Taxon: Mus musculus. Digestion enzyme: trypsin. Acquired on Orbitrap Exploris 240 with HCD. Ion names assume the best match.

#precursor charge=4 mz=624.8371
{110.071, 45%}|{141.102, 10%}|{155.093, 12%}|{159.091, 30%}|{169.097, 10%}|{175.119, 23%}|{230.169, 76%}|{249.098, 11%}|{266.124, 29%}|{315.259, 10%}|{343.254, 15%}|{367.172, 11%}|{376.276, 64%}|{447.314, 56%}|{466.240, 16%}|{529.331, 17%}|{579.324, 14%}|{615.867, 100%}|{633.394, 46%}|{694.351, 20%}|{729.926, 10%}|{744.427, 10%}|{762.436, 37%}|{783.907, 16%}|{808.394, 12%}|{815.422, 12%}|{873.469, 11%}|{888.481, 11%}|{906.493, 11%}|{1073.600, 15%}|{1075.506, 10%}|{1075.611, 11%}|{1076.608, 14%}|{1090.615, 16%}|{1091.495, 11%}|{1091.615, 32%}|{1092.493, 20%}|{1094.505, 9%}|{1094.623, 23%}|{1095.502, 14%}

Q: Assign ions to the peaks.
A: 376.276: y1 | 447.314: y2 | 633.394: y3 | 762.436: y4 | 729.926: y9²⁺ | 266.124: b2 | 367.172: b3 | 466.240: b4 | 579.324: b5 | 694.351: b6 | 808.394: b7 | 1095.502: b10 | 783.907: b12²⁺ | 744.427: y4-H2O | 249.098: b2-NH3 | 141.102: internal PA-CO | 169.097: internal PA | 529.331: internal GK[+229.1629]N | 110.071: imm(H) | 159.091: imm(W) | 230.169: tag ion

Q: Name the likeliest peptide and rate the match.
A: HQTVLDNTEGK[+229.1629]NPAEWAK[+229.1629] - 0.99